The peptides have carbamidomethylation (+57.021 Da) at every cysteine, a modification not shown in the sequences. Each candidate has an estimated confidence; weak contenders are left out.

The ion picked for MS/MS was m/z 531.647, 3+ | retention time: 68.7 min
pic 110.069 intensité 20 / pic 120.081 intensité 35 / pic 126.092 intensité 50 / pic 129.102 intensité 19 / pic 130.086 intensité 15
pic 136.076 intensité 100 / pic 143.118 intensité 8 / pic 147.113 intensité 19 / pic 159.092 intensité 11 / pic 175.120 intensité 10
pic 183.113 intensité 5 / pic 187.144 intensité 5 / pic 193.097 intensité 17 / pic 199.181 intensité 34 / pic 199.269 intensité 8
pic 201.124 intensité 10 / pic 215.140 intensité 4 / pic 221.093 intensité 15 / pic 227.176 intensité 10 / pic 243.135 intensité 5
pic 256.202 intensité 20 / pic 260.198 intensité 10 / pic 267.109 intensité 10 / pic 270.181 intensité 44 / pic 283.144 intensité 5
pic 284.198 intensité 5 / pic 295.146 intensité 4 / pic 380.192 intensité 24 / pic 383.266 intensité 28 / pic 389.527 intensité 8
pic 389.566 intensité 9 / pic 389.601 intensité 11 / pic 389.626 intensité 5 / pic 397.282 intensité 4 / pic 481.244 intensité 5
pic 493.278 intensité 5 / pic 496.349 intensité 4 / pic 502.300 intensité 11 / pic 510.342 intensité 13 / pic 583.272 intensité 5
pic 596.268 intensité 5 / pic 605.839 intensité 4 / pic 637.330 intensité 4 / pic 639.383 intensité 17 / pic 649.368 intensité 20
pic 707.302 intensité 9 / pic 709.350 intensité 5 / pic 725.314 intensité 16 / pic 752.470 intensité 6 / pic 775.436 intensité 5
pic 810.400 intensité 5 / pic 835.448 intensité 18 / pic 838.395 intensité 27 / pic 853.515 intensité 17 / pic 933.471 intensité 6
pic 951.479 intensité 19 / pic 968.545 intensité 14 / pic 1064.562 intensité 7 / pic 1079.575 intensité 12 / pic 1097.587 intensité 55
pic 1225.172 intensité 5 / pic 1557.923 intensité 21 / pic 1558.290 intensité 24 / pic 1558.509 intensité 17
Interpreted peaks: 147.113 is y1; 260.198 is y2; 187.144 is y3^2+; 510.342 is y4; 639.383 is y5; 752.470 is y6; 853.515 is y7; 968.545 is y8; 1097.587 is y9; 605.839 is y10^2+; 270.181 is b2; 383.266 is b3; 496.349 is b4; 129.102 is y1-H2O; 130.086 is y1-NH3; 1079.575 is y9-H2O; 380.192 is int(LEH); 481.244 is int(TLEH); 493.278 is int(LEHI); 110.069 is immonium H
Ranking:
1) [Acetyl]-VKLIEDTLEHILK	0.70
2) VK[Acetyl]LIEDTLEHILK	0.15
Localization is not certain.
Protein match: Arginine deiminase (arcA, A0AAE6IX00)
Protein positions: 310-322

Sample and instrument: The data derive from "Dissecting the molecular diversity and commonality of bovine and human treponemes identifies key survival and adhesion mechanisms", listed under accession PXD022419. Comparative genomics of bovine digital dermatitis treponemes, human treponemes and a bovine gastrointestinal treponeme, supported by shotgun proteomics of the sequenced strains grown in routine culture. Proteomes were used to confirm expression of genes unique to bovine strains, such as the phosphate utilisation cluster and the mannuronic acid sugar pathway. For digestion, trypsin was used. The instrument used was Q Exactive.